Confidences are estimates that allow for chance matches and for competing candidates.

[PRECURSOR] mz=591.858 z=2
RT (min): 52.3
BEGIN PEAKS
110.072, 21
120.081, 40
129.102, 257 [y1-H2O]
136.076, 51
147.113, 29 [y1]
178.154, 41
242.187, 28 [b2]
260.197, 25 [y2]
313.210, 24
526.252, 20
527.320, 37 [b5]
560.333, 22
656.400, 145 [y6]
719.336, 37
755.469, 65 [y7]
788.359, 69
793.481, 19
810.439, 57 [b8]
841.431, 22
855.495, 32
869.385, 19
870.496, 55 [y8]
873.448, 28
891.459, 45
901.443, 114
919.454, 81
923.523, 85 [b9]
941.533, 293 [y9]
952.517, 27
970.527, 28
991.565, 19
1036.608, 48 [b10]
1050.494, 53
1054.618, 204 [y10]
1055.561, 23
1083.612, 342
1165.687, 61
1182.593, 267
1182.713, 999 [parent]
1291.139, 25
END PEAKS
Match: KLADVPGEILK
Probability: 99%
Modifications: none | Molecular formula: C54H95N13O16 | Matched intensity: 60% | Backbone bonds with an ion: 8 of 10 | From protein: DNA mismatch repair protein Msh3 (MSH3, P20585) | Taxon: Homo sapiens | Neutral mass: 1181.701 Da | Stretches of unproven order: P6-E8

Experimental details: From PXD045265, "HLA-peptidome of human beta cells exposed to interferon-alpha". Species sampled: Homo sapiens. Sample details: strain: ECN90 beta-cell line; material: pancreatic beta cells; treatment: interferon-alpha; fraction: even HPLC fractions pool. The samples were not digested with a protease. Data were collected on Q Exactive HF.